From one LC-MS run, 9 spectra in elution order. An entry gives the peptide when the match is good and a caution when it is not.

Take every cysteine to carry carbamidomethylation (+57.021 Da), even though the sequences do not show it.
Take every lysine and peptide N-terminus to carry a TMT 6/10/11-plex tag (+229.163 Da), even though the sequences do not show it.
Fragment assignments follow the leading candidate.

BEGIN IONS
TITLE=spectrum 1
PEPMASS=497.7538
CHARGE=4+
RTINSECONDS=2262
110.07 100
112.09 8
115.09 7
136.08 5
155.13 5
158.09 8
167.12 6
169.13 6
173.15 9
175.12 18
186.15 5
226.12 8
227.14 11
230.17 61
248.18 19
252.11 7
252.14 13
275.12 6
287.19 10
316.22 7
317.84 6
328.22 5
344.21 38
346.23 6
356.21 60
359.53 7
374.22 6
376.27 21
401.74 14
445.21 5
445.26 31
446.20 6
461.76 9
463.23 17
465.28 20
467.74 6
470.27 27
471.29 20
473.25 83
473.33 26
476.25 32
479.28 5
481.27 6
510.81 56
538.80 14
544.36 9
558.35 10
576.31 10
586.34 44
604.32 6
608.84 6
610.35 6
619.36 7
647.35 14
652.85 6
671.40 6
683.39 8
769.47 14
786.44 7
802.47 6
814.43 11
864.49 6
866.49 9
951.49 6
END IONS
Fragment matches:
y1 +K	376.27
b1 +N	344.21
b2 +E	473.25
b3 +L	586.34
b4 +P	683.39
b5 +M	814.43
b6 +H	951.49
b6 2+	476.25
y5-H3PO4	802.47
y5-H3PO4 2+	401.74
y6-H3PO4 2+	470.27
y7-H3PO4 2+	538.80
y8-H3PO4 2+	604.32
y9-H3PO4 2+	652.85
b6-NH3 2+	467.74
a1	316.22
a2	445.26
a3	558.35
a5	786.44
HN internal	252.11
HH internal	275.12
immonium H	110.07
immonium R-NH3	112.09
whole tag	230.17
Putative peptide: NELPMHHNSS[+79.9663]RK 0.60 / NELPMHHNS[+79.9663]SRK 0.40
Too few site-determining ions to place the modification firmly.
Source protein: Centromere protein C (CENPC, Q03188)
Neutral mass: 1986.986 Da

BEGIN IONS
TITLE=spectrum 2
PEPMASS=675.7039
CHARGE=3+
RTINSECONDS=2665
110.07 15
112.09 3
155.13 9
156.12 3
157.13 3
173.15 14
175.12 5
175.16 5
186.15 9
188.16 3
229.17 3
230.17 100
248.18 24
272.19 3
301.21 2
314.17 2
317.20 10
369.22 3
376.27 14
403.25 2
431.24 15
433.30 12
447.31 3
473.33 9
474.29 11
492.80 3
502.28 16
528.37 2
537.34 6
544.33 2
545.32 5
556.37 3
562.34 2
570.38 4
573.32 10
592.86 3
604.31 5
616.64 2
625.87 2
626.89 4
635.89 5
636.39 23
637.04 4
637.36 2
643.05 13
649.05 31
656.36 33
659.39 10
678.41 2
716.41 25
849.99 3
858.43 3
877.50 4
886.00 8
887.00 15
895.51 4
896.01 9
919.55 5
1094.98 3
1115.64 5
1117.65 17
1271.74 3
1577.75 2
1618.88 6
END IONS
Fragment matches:
y1 +K	376.27
y2 +G	433.30
y3 +E	562.34
y4 +P	659.39
y5 +G	716.41
y6 2+ +K	537.34
y8 2+ +PT	636.39
b1 +S	317.20
b2 +N	431.24
b3 +A	502.28
b4 +A	573.32
y3-H2O	544.33
b5-H3PO4	656.36
a2	403.25
a3	474.29
a4	545.32
precursor-H3PO4 3+	643.05
PTK internal	556.37
whole tag	230.17
Putative peptide: SNAAT[+79.9663]PTKGPEGK 0.99
Calculated monoisotopic mass: 2024.0912 Da
Source protein: Histone-lysine N-methyltransferase, H3 lysine-79 specific (DOT1L, Q8TEK3)
Neutral mass: 2024.090 Da

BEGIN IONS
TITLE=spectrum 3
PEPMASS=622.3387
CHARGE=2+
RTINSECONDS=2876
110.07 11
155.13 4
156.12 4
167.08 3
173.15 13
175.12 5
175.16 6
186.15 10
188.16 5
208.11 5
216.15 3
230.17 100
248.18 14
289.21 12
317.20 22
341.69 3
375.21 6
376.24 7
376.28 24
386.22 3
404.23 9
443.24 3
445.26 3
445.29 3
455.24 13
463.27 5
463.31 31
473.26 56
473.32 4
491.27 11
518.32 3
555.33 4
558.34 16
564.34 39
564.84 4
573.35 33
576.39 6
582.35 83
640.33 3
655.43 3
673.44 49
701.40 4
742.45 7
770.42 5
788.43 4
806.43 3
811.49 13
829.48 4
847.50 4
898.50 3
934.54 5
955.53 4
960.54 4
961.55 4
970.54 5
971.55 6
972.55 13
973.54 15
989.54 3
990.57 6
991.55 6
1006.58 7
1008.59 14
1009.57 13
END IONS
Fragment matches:
y1 +K	376.28
y2 +S	463.31
y3 +L	576.39
y4 +P	673.44
b1 +S	317.20
b2 +S	404.23
y2-H2O	445.29
y4-H2O	655.43
b2-H2O	386.22
b3-H3PO4	473.26
b6-H3PO4	770.42
a1	289.21
a2	376.24
precursor-H3PO4 2+	573.35
whole tag	230.17
Putative peptide: SSS[+79.9663]PLSK 0.99
Calculated monoisotopic mass: 1242.6627 Da
Neutral mass: 1242.663 Da

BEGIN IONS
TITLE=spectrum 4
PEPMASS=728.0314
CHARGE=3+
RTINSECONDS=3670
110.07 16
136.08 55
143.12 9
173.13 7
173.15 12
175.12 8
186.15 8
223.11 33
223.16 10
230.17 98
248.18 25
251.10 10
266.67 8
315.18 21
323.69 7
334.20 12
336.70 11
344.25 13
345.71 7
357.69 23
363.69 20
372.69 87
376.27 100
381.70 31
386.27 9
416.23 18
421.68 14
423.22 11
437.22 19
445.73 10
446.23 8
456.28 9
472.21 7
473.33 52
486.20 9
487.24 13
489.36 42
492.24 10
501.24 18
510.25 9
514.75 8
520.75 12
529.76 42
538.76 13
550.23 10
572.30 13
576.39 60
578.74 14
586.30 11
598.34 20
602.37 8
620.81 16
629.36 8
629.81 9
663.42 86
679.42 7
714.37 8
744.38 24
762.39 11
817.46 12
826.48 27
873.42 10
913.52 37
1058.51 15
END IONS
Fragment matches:
y1 +K	376.27
y2 +L	489.36
y3 +S	576.39
y4 +S	663.42
y5 +Y	826.48
y6 +S	913.52
b1 +R	386.27
b5 2+	421.68
b6 2+ +E	486.20
b7 2+ +Q	550.23
b8 2+ +G	578.74
b2-NH3	456.28
b4-H3PO4	629.36
b4-H3PO4 2+	315.18
b5-H3PO4	744.38
b5-H3PO4 2+	372.69
b6-H3PO4	873.42
b6-H3PO4 2+	437.22
b7-H3PO4 2+	501.24
b8-H3PO4	1058.51
b8-H3PO4 2+	529.76
b9-H3PO4 2+	586.30
b10-H3PO4 2+	629.81
SY-CO internal	223.11
SY internal	251.10
immonium Y	136.08
whole tag	230.17
Putative peptide: RSSS[+79.9663]DEQGLSYSSLK 0.70 / RSS[+79.9663]SDEQGLSYSSLK 0.25
Too few site-determining ions to place the modification firmly.
Source protein: Interleukin-1 receptor accessory protein (IL1RAP, Q9NPH3)
Neutral mass: 2181.072 Da

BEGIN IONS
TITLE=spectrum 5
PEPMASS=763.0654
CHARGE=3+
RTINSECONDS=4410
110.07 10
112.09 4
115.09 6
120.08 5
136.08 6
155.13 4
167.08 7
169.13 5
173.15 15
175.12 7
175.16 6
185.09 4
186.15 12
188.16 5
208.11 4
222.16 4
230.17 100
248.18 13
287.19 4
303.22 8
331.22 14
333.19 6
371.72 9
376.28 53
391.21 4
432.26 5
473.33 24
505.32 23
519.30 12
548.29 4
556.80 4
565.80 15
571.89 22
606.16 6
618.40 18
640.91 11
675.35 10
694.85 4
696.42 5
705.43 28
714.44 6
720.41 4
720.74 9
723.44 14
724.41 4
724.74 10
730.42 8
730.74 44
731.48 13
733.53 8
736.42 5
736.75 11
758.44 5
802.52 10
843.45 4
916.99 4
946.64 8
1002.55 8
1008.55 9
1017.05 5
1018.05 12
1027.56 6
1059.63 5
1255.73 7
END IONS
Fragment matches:
y1 +K	376.28
y2 +E	505.32
y3 +L	618.40
y4 +L	731.48
y5 +A	802.52
y7 +QE	1059.63
b1 +T	331.22
b2 +T	432.26
b3 +S	519.30
b5-H3PO4	675.35
b9-H3PO4 2+	565.80
a1	303.22
precursor-H3PO4 3+	730.42
immonium R-NH3	112.09
whole tag	230.17
Putative peptide: TTSS[+79.9663]SLRADQEALLEK 0.45 / TTSSS[+79.9663]LRADQEALLEK 0.40 / something else 0.15
Too few site-determining ions to place the modification firmly.
Source protein: Equilibrative nucleoside transporter 3 (SLC29A3, Q9BZD2)
Neutral mass: 2286.174 Da

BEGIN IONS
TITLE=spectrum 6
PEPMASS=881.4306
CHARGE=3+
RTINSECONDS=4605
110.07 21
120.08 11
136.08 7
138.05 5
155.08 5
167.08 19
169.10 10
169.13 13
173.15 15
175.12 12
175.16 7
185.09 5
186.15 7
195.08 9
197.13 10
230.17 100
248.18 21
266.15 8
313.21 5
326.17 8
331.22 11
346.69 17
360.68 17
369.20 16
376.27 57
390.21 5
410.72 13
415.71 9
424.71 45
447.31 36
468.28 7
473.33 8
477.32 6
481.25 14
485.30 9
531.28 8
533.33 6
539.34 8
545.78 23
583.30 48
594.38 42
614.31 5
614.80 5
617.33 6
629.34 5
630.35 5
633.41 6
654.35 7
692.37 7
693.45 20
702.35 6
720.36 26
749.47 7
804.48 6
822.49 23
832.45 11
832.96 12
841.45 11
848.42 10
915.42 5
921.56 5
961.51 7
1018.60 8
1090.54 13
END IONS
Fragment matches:
y1 +K	376.27
y2 +A	447.31
y3 +F	594.38
y4 +V	693.45
y5 +E	822.49
y6 +V	921.56
y7 +P	1018.60
b1 +T	331.22
b2 +H	468.28
b3 +D	583.30
b4 +H	720.36
b4 2+	360.68
b5 +Q	848.42
b5 2+	424.71
b6 +L	961.51
b6 2+	481.25
b7 +E	1090.54
b7 2+	545.78
y5-H2O	804.48
b4-H2O	702.35
b5-H2O 2+	415.71
a4	692.37
PV-CO internal	169.13
PV internal	197.13
PVE internal	326.17
immonium H	110.07
immonium F	120.08
whole tag	230.17
Putative peptide: THDHQLESS[+79.9663]LS[+79.9663]PVEVFAK 0.45 / THDHQLES[+79.9663]SLS[+79.9663]PVEVFAK 0.40 / THDHQLES[+79.9663]S[+79.9663]LSPVEVFAK 0.15
Too few site-determining ions to place the modification firmly.
Source protein: Kinetochore-associated protein DSN1 homolog (DSN1, Q9H410)
Neutral mass: 2641.270 Da

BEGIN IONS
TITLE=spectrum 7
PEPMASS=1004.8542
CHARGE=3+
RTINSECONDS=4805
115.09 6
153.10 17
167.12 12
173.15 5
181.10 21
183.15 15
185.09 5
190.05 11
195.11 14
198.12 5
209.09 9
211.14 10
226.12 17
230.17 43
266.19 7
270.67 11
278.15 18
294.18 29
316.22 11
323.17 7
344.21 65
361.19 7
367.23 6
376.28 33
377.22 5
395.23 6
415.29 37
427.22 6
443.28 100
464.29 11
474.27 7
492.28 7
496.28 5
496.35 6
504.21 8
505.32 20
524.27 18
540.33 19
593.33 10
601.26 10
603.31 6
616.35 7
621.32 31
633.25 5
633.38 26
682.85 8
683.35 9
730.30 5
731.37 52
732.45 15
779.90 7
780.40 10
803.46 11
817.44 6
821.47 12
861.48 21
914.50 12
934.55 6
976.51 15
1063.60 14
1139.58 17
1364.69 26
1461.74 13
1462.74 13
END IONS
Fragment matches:
y1 +K	376.28
y2 +E	505.32
y3 +Q	633.38
y4 +V	732.45
y5 +E	861.48
y6 +D	976.51
y7 +Y	1139.58
y9 +PQ	1364.69
y9 2+	682.85
y10 +P	1461.74
y10 2+	731.37
y11 2+ +P	779.90
b1 +N	344.21
b2 +V	443.28
b3 +P	540.33
b6 +PPS	821.47
b7 +I	934.55
b8 +E	1063.60
y3-NH3	616.35
b6-H2O	803.46
a1	316.22
a2	415.29
PP-CO internal	167.12
PL-CO internal	183.15
PS internal	185.09
PP internal	195.11
PQ-CO internal	198.12
PL internal	211.14
PQ internal	226.12
VPP internal	294.18
PPQ internal	323.17
PPSI internal	395.23
PSIE internal	427.22
PPPSI internal	492.28
PQYD internal	504.21
PPSIE internal	524.27
PPQYD internal	601.26
PPPSIE internal	621.32
PQYDE internal	633.25
PPQYDE internal	730.30
whole tag	230.17
y9 2+ isotope	683.35
y11 2+ isotope	780.40
y10 isotope	1462.74
Putative peptide: NVPPPSIEPLT[+79.9663]PPPQYDEVQEK 0.99
Calculated monoisotopic mass: 3011.5299 Da
Source protein: Transmembrane protein 51 (TMEM51, Q9NW97)
Neutral mass: 3011.541 Da

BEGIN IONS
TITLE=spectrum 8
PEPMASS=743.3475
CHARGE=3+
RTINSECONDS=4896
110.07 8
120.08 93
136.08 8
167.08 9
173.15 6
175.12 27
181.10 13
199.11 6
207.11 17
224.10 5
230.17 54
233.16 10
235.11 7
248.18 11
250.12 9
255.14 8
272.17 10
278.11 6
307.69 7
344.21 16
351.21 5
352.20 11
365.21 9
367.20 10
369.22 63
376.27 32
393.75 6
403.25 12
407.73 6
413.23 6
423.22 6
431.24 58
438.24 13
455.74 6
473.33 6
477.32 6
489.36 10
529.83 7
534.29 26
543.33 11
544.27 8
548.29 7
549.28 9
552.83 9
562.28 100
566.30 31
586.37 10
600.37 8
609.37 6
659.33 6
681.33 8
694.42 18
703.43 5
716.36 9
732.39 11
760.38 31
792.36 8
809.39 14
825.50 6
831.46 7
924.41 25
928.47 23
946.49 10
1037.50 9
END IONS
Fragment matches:
y1 +R	175.12
y2 +P	272.17
y3 +P	369.22
b1 +N	344.21
b2 +S	431.24
b3 +M	562.28
b4 +P	659.33
b5 +T	760.38
b7 +VS	946.49
y2-NH3	255.14
y3-H2O	351.21
y3-NH3	352.20
y4-H3PO4	438.24
y5-H3PO4	566.30
y6-H3PO4	681.33
y7-H3PO4	809.39
y8-H3PO4	924.41
y9-H3PO4	1037.50
b2-H2O	413.23
b3-H2O	544.27
b7-H2O	928.47
a2	403.25
a3	534.29
a5	732.39
PT-H2O internal	181.10
PT internal	199.11
SF-CO internal	207.11
SF internal	235.11
immonium F	120.08
whole tag	230.17
Putative peptide: NSMPTVSFLDQDQS[+79.9663]PPR 0.99
Calculated monoisotopic mass: 2227.0183 Da
Source protein: Rho GTPase-activating protein 32 (ARHGAP32, A7KAX9)
Neutral mass: 2227.021 Da

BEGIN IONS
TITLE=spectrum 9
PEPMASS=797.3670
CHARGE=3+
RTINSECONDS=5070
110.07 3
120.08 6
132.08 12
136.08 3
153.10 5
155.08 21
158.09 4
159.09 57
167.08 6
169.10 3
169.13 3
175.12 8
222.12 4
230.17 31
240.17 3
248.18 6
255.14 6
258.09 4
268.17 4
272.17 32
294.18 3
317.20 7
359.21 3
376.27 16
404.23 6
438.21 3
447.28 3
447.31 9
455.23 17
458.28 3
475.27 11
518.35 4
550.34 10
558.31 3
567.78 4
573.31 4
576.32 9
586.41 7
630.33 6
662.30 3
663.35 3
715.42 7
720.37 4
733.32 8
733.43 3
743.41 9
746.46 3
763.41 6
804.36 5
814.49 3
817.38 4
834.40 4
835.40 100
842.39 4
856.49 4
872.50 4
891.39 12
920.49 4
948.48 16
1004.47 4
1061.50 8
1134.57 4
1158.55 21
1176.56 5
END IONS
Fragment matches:
y1 +R	175.12
y2 +P	272.17
b1 +S	317.20
b2 +S	404.23
b3 +A	475.27
b4 +T	576.32
b5 +S	663.35
b6 +G	720.37
b7 +D	835.40
b8 +I	948.48
b9 +W	1134.57
y1-NH3	158.09
y2-NH3	255.14
y4-H3PO4	455.23
y6-H3PO4	733.32
y7-H3PO4	804.36
y8-H3PO4	891.39
y9-H3PO4	1004.47
y10-H3PO4	1061.50
y11-H3PO4	1158.55
b4-H2O	558.31
b7-H2O	817.38
a8	920.49
PG internal	155.08
PGL internal	268.17
immonium Y	136.08
immonium W	159.09
whole tag	230.17
Putative peptide: SSATSGDIWPGLSAYDNS[+79.9663]PR 0.99
Calculated monoisotopic mass: 2389.0790 Da
Source protein: Bcl-2-associated transcription factor 1 (BCLAF1, Q9NYF8)
Neutral mass: 2389.079 Da

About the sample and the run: The sample material stems from Homo sapiens. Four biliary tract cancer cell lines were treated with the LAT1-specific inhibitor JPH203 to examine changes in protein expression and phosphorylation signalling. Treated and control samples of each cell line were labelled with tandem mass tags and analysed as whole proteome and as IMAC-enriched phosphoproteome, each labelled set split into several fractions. Digestion enzyme: trypsin. For these measurements the instrument was Q Exactive.